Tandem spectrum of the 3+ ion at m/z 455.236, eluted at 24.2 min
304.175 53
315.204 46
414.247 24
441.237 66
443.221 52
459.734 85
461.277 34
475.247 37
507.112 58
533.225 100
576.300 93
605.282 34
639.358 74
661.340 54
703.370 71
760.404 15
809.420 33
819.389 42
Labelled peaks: {"b8^2": 459.734, "b5": 703.370, "b3": 441.237, "y7": 661.340, "b2": 304.175, "y3": 315.204, "y8": 760.404}
ID: RFHYVSAGMPAK
P(correct): 0.99
Formula: C62H94N18O15S
Theoretical neutral mass: 1362.6867 Da
Bond coverage: 6 of 11
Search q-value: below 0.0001
From protein: Fused isobutyryl-CoA mutase (icmF, A5FHG1)
Measured neutral mass: 1362.686 Da

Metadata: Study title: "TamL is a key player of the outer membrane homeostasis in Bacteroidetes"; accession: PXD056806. The sample comes from Flavobacterium johnsoniae. Conditions of this sample: medium: CYE medium. Proteins were digested with trypsin. The instrument in this experiment was timsTOF Pro.